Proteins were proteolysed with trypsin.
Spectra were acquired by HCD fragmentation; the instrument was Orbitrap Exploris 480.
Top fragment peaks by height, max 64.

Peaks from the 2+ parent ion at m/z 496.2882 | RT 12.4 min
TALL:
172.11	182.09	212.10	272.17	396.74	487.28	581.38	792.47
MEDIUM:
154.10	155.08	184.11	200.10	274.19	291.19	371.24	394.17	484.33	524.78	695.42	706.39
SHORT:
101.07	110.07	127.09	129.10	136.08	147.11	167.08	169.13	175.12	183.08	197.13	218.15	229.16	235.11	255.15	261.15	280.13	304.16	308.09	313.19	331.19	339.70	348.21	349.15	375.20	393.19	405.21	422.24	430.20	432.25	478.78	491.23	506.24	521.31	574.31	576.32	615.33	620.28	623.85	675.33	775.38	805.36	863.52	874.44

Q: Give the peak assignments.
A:
175.12 → y1
272.17 → y2
371.24 → y3
484.33 → y4
581.38 → y5
291.19 → y5^2
695.42 → y6
348.21 → y6^2
792.47 → y7
396.74 → y7^2
432.25 → y8^2
200.10 → b2
255.15 → y2-NH3
339.70 → y6-NH3^2
182.09 → b2-H2O
183.08 → b2-NH3
280.13 → b3-NH3
393.19 → b4-H2O
394.17 → b4-NH3
491.23 → b5-NH3
101.07 → a1
172.11 → a2
487.28 → parent-H2O^2
169.13 → int(VP-CO)
184.11 → int(PN-CO)
197.13 → int(VP)
212.10 → int(PN)
422.24 → int(PNPL)
521.31 → int(PNPLV)

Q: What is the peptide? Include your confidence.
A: QAPNPLVPR
Confidence: 99%

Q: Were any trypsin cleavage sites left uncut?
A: Zero missed sites.